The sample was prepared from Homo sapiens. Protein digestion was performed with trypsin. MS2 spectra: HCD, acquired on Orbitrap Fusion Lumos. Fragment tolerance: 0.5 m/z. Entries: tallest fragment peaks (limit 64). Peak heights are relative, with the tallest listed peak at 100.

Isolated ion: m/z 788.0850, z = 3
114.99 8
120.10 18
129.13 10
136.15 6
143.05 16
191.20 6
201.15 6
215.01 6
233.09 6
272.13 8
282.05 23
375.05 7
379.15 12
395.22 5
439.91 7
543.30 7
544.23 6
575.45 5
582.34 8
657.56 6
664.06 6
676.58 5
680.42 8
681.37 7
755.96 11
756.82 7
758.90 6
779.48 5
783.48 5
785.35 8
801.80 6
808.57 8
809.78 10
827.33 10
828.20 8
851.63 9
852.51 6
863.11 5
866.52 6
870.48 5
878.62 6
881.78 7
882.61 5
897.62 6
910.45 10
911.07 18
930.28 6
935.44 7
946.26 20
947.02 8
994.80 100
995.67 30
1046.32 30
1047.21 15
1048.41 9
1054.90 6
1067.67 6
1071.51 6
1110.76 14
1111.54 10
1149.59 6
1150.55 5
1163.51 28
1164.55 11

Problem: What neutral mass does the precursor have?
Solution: A neutral mass of 2361.233 Da follows from (m/z − 1.00728) × 3.

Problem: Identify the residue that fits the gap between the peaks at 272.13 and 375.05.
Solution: Gap of 102.92 observed, consistent with residue mass 103.01 for cysteine (C).

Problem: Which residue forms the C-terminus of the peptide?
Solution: That is arginine (R).

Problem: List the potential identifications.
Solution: AAECPAGFVRPPLIIFSVDGFR 99%

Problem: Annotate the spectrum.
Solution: [(114.99, "a2"), (120.10, "immonium F"), (143.05, "b2"), (272.13, "b3"), (375.05, "b4"), (379.15, "y3"), (543.30, "b6"), (680.42, "y6"), (808.57, "y14++"), (827.33, "y7"), (910.45, "y16++"), (946.26, "y17++"), (994.80, "y18++"), (1046.32, "y19++"), (1110.76, "y20++"), (1149.59, "y10-NH3"), (1150.55, "y10-NH3 M+1")]

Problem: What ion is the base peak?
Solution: For m/z 994.80, the assignment is y18++: the last 18 residues (PAGFVRPPLIIFSVDGFR), charge 2+.

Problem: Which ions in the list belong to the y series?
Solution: y3, y6, y7, y14, y16, y17, y18, y19 and y20.